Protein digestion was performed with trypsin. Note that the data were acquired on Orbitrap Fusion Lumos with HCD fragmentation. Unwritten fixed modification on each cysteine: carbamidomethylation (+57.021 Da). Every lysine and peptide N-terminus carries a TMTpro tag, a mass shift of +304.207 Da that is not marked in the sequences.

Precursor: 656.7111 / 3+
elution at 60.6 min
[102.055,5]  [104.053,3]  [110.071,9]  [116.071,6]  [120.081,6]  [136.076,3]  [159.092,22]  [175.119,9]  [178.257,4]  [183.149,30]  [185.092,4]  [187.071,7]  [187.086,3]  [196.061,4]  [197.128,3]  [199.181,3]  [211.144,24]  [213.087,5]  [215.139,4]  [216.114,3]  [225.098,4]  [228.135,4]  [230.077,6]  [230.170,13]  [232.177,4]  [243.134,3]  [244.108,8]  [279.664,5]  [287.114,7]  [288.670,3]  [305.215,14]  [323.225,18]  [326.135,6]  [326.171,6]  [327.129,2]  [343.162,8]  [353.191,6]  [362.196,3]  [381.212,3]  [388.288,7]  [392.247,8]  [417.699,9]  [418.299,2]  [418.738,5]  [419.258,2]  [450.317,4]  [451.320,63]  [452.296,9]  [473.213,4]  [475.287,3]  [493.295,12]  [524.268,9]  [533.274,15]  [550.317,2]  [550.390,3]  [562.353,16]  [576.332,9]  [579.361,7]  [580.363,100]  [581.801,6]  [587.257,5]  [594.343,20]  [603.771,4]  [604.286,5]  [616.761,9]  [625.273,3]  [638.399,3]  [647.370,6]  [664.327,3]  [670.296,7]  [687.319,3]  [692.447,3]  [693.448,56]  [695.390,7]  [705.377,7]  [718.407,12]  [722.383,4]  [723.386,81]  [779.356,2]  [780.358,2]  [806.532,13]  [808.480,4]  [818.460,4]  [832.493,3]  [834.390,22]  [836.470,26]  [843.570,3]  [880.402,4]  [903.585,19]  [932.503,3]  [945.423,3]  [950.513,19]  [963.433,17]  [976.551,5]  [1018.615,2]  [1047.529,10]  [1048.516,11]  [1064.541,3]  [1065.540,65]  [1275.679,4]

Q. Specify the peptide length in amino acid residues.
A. 12 residues in total.

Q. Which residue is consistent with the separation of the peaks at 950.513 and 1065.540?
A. The residue mass of aspartate (D) is 115.027, which matches the gap of 115.027.

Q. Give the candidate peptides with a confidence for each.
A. STTELNDPLIEK [very strong]

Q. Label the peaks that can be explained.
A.
* 102.055 = Imm-E
* 183.149 = int PL-28
* 185.092 = int DP-28
* 211.144 = int PL
* 213.087 = int DP
* 215.139 = int EL-28
* 228.135 = int LN
* 230.077 = int ND
* 243.134 = int EL
* 305.215 = whole tag
* 326.171 = int DPL
* 327.129 = int NDP
* 343.162 = int LND
* 392.247 = b1
* 451.320 = y1
* 452.296 = y5^2
* 475.287 = b2-18
* 493.295 = b2
* 562.353 = y2-18
* 576.332 = b3-18
* 580.363 = y2
* 594.343 = b3
* 693.448 = y3
* 695.390 = a4
* 705.377 = b4-18
* 723.386 = b4
* 806.532 = y4
* 808.480 = a5
* 818.460 = b5-18
* 836.470 = b5
* 903.585 = y5
* 932.503 = b6-18
* 950.513 = b6
* 1018.615 = y6
* 1047.529 = b7-18
* 1048.516 = b7-17
* 1065.540 = b7
* 1275.679 = b9

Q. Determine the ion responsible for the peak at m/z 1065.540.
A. For m/z 1065.540, the assignment is b7: the first 7 residues (STTELND), charge 1+.

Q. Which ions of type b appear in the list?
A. b1, b2, b3, b4, b5, b6, b7 and b9.